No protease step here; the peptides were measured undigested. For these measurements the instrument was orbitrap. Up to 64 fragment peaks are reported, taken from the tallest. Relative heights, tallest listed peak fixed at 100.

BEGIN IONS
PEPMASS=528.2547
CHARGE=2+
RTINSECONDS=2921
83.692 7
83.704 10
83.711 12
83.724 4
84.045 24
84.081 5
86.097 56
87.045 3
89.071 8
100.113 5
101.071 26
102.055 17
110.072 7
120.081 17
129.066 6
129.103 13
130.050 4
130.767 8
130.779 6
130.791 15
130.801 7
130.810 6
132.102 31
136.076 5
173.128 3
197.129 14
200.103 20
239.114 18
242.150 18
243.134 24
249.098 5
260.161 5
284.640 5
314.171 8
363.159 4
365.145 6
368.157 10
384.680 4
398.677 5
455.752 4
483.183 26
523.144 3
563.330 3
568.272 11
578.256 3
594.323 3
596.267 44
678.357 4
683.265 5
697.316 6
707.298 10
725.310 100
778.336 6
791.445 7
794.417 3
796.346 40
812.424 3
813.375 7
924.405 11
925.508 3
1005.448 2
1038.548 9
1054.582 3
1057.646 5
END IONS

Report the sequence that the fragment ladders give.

The precursor, m/z 528.2547 with charge state 2+, has neutral mass 1054.495 Da.

Take a proton (1.007) as the start and read the b series from the N-terminus:
b2 239.114: +238.107 = tentatively H + T, order unknown
b3 368.157: +129.043 = E
b4 483.183: +115.026 = D
b5 596.267: +113.084 = L/I
b6 725.310: +129.043 = E
b7 796.346: +71.036 = A
b8 924.405: +128.059 = Q
The gap from the last b ion to the whole peptide (MH+, less water) is 113.09, which corresponds to L/I

Sequence with mass gaps: (238.107 Da)EDLEAQL. Read L as L or I.

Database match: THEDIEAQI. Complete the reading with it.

The gap of 238.107 is TH, calculated 238.107.
Total: 1054.493 Da calculated, 1054.495 Da from the precursor.

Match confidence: 99%
Assignments: imm(E-H2O) at 84.045, imm(L/I) at 86.097, imm(Q) at 101.071, imm(E) at 102.055, imm(H) at 110.072, y1 at 132.102, int. AQ at 200.103, b2 at 239.114, y2-H2O at 242.150, y2-NH3 at 243.134, y2 at 260.161, y3-NH3 at 314.171, b6 2+ at 363.159, b3 at 368.157, b7 2+ at 398.677, b4 at 483.183, a5 at 568.272, b5-H2O at 578.256, b5 at 596.267, a6 at 697.316, b6-H2O at 707.298, b6 at 725.310, b7-H2O at 778.336, b7 at 796.346, b8 at 924.405